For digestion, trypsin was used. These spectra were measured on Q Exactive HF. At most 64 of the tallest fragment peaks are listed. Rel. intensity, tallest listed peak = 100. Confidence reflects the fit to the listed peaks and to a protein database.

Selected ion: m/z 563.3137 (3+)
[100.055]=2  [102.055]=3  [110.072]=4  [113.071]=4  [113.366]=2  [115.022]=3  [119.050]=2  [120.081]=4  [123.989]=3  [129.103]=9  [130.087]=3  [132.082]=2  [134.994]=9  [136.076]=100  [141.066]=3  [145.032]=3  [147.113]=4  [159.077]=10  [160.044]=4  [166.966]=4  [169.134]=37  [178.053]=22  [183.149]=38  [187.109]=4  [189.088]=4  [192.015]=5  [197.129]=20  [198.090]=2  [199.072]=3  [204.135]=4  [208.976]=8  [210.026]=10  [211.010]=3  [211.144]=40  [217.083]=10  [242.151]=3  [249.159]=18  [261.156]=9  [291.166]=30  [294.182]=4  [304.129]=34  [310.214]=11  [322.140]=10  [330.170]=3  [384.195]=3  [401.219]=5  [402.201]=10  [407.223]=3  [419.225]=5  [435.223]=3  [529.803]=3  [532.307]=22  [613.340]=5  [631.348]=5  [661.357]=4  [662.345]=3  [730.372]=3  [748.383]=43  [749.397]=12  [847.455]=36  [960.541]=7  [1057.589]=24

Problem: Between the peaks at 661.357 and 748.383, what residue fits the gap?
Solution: The gap comes to 87.026. The residue that fits is serine (S), residue mass 87.032.

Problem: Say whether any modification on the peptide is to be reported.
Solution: No reportable modification.

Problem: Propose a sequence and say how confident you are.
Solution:
  GTYIPVPLVSELQSGK | very strong, 99%

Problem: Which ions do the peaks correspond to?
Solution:
y1 147.11
y2 204.14
y3 291.17
y4 419.23
y5 532.31
y6 661.36
y7 748.38
y8 847.46
y9 960.54
y10 1057.59
b2 159.08
b3 322.14
b4 435.22
b6 631.35
y1-H2O 129.10
y1-NH3 130.09
y2-NH3 187.11
y4-H2O 401.22
y4-NH3 402.20
y7-H2O 730.37
b2-H2O 141.07
b3-H2O 304.13
b6-H2O 613.34
PV-CO internal 169.13
IP-CO internal 183.15
SE-CO internal 189.09
PV internal 197.13
SE-H2O internal 199.07
IP internal 211.14
SE internal 217.08
LQ internal 242.15
PVP internal 294.18
IPV internal 310.21
immonium E 102.06
immonium Y 136.08

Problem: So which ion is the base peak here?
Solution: The ion immonium Y accounts for m/z 136.076: the immonium ion of tyrosine.

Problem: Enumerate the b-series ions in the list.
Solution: b2, b3, b4 and b6.